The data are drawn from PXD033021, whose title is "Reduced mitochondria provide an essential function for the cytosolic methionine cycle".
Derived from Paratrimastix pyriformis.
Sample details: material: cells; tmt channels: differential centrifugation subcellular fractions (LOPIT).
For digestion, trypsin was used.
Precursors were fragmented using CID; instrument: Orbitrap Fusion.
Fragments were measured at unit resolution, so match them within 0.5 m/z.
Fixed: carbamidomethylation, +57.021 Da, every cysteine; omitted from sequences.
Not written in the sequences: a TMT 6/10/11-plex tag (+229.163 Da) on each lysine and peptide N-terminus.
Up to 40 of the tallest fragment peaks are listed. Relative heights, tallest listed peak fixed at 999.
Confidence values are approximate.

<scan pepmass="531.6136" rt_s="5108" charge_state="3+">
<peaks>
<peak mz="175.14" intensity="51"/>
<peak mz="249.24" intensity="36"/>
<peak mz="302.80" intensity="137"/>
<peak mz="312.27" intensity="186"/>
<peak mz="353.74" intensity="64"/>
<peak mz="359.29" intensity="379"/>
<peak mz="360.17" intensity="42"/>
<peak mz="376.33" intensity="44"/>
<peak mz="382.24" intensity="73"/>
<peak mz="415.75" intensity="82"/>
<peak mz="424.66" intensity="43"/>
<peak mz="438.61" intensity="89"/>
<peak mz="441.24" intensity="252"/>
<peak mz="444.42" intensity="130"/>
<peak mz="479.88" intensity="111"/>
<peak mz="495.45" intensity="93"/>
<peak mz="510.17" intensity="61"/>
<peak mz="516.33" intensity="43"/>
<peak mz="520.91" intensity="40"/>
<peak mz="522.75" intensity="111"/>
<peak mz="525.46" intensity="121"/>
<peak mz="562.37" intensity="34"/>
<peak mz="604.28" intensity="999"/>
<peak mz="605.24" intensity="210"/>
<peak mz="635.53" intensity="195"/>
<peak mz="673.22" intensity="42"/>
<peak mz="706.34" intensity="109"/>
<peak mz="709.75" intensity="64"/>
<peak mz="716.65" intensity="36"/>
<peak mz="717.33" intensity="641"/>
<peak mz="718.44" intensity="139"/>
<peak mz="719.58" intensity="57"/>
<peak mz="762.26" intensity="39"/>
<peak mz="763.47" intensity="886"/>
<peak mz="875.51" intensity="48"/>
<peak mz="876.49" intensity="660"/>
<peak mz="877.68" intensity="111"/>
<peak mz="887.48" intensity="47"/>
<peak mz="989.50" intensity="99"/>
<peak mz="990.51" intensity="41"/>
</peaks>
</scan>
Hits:
  FQ[Deamidated]EAGIIYEHR, 0.95
Molecular formula: C70[13C]4H110N17[15N]O21
Precursor error: -0.5 ppm
Protein match: Isocitrate dehydrogenase [NADP] (PAPYR_1538, A0ABQ8USP9)
Taxon: Paratrimastix pyriformis
Order taken from the database: F1-E3
Peak labels: y1 (175.14) | y4²⁺ (302.80) | y2 (312.27) | y5²⁺ (359.29) | b5²⁺ (382.24) | y6²⁺ (415.75) | b6²⁺ (438.61) | y3 (441.24) | y7²⁺ (444.42) | y8²⁺ (479.88) | b7²⁺ (495.45) | y4 (604.28) | y4 13C (605.24) | b3 (635.53) | b4 (706.34) | b10²⁺ (709.75) | y5 (717.33) | y5 13C (718.44) | b5 (763.47) | b6 (876.49) | b6 13C (877.68) | y7 (887.48) | b7 (989.50) | b7 13C (990.51)